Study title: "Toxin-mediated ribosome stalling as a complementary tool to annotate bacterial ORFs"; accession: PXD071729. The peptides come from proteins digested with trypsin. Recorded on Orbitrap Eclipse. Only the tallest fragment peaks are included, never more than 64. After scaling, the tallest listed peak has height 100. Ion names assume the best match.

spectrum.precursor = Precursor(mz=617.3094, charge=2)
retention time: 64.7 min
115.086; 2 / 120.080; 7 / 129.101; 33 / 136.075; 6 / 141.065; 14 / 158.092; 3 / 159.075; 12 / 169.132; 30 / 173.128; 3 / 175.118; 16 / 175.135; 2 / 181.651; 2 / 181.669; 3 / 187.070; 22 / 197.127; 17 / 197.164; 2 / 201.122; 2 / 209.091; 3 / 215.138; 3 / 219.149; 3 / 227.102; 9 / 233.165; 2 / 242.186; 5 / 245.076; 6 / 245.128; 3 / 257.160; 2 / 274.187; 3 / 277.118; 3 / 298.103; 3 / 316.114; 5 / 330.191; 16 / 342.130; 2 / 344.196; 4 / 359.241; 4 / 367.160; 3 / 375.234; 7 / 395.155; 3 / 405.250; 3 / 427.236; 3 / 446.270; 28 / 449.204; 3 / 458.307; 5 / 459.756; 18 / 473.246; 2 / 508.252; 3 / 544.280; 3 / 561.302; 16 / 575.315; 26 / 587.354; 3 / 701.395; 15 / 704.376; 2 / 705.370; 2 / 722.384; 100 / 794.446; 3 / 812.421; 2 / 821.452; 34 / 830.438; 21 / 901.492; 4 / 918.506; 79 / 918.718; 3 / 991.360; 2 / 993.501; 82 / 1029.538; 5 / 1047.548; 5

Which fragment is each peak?
imm(F) = 120.08; y1-NH3+ = 158.09; a2+ = 159.08; internal PV-CO = 169.13; internal TV-CO = 173.13; y1+ = 175.12; b2+ = 187.07; internal PV = 197.13; internal TV = 201.12; internal EP-H2O = 209.09; internal EP = 227.10; internal DE = 245.08; y2-NH3+ = 257.16; y2+ = 274.19; internal FE = 277.12; b3-H2O+ = 298.10; b3+ = 316.11; internal DEP = 342.13; internal PVF = 344.20; y3+ = 375.23; b4-H2O+ = 395.16; y4+ = 446.27; internal FEAT = 449.20; y8++ = 459.76; internal PVFEA = 544.28; y5+ = 575.32; y6-H2O+ = 704.38; y6+ = 722.38; y7+ = 821.45; y8+ = 918.51; y9-H2O+ = 1029.54; y9+ = 1047.55

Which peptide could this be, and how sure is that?
ADEPVFEATVR, 99%

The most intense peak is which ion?
The identity of the m/z 722.384 peak is y6+: the last 6 residues (FEATVR), charge 1+.